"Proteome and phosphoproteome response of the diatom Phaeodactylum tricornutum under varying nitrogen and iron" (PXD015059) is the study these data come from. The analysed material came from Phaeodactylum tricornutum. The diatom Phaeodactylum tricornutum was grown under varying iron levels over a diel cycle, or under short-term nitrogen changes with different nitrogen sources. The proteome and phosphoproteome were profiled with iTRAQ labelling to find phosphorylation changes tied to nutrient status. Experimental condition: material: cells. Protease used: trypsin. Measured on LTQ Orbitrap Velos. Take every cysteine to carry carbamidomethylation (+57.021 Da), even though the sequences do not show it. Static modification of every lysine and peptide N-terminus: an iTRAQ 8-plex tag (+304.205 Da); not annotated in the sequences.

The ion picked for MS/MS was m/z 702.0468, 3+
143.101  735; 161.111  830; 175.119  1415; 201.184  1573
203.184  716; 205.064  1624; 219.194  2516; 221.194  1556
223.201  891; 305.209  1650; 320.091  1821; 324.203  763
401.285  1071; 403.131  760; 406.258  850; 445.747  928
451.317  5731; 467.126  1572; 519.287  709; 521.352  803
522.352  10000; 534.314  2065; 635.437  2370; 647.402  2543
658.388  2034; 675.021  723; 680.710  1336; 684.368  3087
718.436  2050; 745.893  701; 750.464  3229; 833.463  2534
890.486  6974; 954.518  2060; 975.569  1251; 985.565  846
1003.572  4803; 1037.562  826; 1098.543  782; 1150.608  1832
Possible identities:
1) TQLADGIM[Oxidation]GM[Oxidation]DIAK, firm
Monoisotopic mass: 2103.1165 Da
Intensity explained: 72%
Bonds covered: 12 of 13
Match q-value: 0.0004
Source protein: Peptidase A1 domain-containing protein (PHATRDRAFT_46389, B7G120)
Observed mass: 2103.119 Da
Order not fixed by the main ion series: G9-M10
Interpreted peaks:
internal-M[Oxidation]G 205.064
intact tag 305.209
internal-GM[Oxidation]D 320.091
b(1) 406.258
y(1) 451.317
internal-M[Oxidation]GM[Oxidation]D 467.126
y(2) 522.352
b(2) 534.314
y(3) 635.437
b(3) 647.402
precursor-64^3 680.710
b(4) 718.436
y(4) 750.464
b(5) 833.463
b(6) 890.486
y(6) 954.518
a(7) 975.569
b(7)-18 985.565
b(7) 1003.572
y(7)-64 1037.562
b(8) 1150.608